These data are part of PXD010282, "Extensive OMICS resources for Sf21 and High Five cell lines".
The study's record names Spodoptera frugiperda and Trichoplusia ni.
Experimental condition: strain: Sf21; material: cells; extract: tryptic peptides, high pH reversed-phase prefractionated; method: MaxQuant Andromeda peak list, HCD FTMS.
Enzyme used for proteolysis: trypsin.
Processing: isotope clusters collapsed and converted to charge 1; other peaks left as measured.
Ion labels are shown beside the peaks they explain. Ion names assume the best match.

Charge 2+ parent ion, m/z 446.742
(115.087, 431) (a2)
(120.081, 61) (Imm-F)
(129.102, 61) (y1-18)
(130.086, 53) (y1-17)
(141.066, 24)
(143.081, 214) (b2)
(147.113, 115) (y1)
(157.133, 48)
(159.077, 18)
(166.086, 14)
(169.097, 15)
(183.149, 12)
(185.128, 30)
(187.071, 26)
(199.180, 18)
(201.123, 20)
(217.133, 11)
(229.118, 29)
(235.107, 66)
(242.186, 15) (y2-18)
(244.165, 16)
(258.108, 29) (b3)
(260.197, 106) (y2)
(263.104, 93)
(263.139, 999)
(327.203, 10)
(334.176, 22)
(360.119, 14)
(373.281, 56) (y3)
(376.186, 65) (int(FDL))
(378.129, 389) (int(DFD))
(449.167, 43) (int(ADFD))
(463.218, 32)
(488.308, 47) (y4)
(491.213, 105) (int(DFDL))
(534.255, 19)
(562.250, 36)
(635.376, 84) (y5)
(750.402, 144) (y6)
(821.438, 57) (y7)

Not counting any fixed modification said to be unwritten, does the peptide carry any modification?
No reportable modification.

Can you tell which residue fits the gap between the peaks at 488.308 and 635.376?
Measured gap 147.068 versus residue mass 147.068: a match to phenylalanine (F).

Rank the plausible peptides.
AADFDLIK
Probability correct: 99%

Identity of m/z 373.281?
The peak at m/z 373.281 comes from y3, that is, the last 3 residues (LIK), charge 1+.

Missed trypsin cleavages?
No.